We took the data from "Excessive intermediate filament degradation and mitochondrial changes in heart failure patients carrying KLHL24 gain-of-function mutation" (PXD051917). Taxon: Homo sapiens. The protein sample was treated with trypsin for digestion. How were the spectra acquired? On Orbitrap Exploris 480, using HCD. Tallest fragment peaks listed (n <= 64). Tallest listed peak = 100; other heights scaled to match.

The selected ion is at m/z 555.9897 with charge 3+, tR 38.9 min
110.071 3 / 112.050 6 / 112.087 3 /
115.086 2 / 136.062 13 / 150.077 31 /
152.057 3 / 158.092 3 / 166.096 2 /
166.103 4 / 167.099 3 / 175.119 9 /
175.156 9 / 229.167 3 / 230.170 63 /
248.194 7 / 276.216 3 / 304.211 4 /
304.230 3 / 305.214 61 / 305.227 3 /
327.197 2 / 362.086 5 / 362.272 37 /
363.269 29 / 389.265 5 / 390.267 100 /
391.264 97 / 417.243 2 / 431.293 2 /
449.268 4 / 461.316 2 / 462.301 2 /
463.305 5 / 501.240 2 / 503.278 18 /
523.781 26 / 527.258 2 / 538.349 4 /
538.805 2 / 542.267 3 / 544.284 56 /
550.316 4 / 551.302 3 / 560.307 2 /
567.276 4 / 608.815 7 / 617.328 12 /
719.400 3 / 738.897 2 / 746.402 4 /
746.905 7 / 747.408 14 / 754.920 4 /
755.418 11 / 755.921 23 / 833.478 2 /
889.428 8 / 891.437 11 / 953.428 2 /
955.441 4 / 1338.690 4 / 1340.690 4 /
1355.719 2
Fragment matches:
immonium R-NH3: 112.087
cleaved tag: 305.214
b1: 461.316
y6++: 538.805
parent-NH3+++: 550.316
b6++: 551.302
b3: 719.400
parent++: 833.478
Top candidate: [TMTpro]-REERPENK[TMTpro]
Confidence in the match: 0.90
Competing matches: n/a
Mods: a TMTpro tag on the N-terminus and a TMTpro tag on K8
Calculated mass: 1664.9455 Da
Precursor mass error: +1.1 ppm
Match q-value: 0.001
Taxon: Homo sapiens
Stretches of unproven order: R4-E6, N7-K8